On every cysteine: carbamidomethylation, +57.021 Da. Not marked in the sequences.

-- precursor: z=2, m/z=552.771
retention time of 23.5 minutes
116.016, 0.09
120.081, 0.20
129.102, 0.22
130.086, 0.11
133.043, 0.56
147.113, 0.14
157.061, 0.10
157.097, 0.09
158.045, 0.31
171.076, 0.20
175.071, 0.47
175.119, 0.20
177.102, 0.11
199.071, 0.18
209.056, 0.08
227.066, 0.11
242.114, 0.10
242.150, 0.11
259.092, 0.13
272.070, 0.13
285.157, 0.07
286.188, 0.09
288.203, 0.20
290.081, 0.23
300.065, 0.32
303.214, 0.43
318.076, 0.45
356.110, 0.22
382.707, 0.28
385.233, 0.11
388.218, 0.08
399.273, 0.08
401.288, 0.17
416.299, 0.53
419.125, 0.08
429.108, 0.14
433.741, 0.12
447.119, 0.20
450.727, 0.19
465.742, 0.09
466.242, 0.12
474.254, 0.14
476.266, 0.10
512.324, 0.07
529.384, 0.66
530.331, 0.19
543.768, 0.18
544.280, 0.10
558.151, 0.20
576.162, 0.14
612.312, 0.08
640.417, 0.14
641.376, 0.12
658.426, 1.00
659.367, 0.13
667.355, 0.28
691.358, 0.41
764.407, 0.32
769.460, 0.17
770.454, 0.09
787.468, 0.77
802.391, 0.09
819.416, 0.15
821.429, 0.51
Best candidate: [Formyl]-ECEEIIRK (90%)
Elemental formula: C45H77N13O17S
Theoretical neutral mass: 1103.5281 Da
Bond coverage: 7 of 7
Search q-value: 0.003
Source protein: Fibrinogen beta chain (Fgb, Q8K0E8)
Residues: 230-237
Order taken from the database: none
Peak annotations: 129.102 (y1-H2O), 130.086 (y1-NH3), 133.043 (imm. C(cam)), 147.113 (y1), 158.045 (b1), 259.092 (EE internal), 286.188 (y2-NH3), 290.081 (a2), 300.065 (b2-H2O), 303.214 (y2), 318.076 (b2), 385.233 (y6-H2O(2+)), 399.273 (y3-NH3), 416.299 (y3), 419.125 (a3), 429.108 (b3-H2O), 447.119 (b3), 465.742 (y7-NH3(2+)), 474.254 (y7(2+)), 512.324 (EIIR internal), 529.384 (y4), 543.768 (prec-H2O(2+)), 558.151 (b4-H2O), 576.162 (b4), 640.417 (y5-H2O), 658.426 (y5), 769.460 (y6-H2O), 787.468 (y6)

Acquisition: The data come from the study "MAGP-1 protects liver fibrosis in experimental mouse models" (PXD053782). The sample originates from Mus musculus. Conditions of this sample: material: liver extracellular matrix scaffold; genotype: wild type (Mfap2+/+ littermate); treatment: carbon tetrachloride (CCl4) injection; time: 8 weeks of CCl4; extract: decellularized insoluble matrix, in-solution digest. Cleaved with trypsin. Acquisition details: instrument LTQ Orbitrap Elite, fragmentation HCD.